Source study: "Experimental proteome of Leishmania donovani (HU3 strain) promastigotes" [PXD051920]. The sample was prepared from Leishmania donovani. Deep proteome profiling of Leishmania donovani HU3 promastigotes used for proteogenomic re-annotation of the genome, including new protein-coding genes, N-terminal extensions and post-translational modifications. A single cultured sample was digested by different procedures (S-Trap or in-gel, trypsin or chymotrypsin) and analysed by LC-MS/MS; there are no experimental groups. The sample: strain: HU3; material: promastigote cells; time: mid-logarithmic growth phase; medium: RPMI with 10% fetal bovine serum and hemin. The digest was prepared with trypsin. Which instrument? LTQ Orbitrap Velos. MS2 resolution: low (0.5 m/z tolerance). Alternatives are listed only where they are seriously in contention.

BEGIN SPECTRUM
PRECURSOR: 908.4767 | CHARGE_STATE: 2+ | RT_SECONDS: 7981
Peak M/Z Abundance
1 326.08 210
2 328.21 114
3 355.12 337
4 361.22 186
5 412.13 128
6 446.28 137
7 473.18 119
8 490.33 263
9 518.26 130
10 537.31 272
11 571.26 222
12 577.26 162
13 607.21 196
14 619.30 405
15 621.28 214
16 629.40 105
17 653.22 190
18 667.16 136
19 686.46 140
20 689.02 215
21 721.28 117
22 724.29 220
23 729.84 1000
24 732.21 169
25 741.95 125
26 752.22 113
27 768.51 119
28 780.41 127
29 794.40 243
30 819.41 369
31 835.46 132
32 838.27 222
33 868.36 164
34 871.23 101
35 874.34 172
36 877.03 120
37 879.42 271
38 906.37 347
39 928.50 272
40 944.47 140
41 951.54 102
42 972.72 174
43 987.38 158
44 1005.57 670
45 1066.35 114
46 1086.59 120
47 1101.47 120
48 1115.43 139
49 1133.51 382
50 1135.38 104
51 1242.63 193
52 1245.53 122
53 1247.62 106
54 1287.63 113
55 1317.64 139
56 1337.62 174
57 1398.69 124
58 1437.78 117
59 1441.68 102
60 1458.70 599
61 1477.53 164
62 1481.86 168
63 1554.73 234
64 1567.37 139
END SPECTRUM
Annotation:
ion	m/z
y3	361.22
y4	490.33
y5	619.30
y7	819.41
y8	906.37
y9	1005.57
y10	1133.51
y11	1247.62
y13	1458.70
y13^2	729.84
b14	1554.73
y13-NH3	1441.68
b7-NH3	794.40
b13-H2O	1437.78
Assignment: LLMPNNQVSSLEEVSR
Confidence: confident, 99%
Precursor mass error: +10.6 ppm; Share of listed intensity explained: 39%; From protein: Hypothetical_protein_conserved (CGC20_17705, A0A3S5H7C5); Residues: 96-111; Species: Leishmania donovani; Precursor neutral mass: 1814.939 Da; Residues the ladder does not order: L1-M3, P4-N5, S10-L11, S15-R16